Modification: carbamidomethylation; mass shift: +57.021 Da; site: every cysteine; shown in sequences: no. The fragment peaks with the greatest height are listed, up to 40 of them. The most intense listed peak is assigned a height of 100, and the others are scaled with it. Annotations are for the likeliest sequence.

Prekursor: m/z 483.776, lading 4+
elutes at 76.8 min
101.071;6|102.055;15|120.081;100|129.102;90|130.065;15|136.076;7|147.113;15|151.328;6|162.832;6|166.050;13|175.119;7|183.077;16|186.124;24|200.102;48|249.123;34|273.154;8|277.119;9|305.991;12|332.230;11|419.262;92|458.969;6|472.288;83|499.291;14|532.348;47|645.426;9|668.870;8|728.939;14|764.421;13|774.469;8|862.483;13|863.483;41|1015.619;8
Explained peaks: [(147.11, "y(1)"), (332.23, "y(3)"), (419.26, "y(4)"), (532.35, "y(5)"), (645.43, "y(6)"), (774.47, "y(7)"), (1015.62, "y(9)"), (728.94, "y(13)²⁺"), (200.10, "b(2)"), (129.10, "y(1)-H2O"), (183.08, "b(2)-NH3"), (186.12, "GK internal"), (249.12, "FE-CO internal"), (273.15, "SGK internal"), (277.12, "FE internal"), (499.29, "KQLE internal"), (101.07, "immonium Q"), (102.06, "immonium E"), (120.08, "immonium F")]
Best hit: AQFEEAIKQLEIISGKK 99%
Modified residues: none
Matched intensity: 71%
Backbone bonds with an ion: 9 of 16
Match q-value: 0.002
Neutral mass: 1931.075 Da
Stretches of unproven order: A1-Q2, F3-E4, E5-K8, Q9-L10, G15-K16

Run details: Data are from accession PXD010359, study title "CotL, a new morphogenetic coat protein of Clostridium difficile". Species: Clostridioides difficile 630. Sample details: strain: 630; material: spores; extract: total spore proteins, urea 8 M. Proteins were proteolysed with trypsin. The spectra come from Q Exactive HF, and fragmentation was by HCD.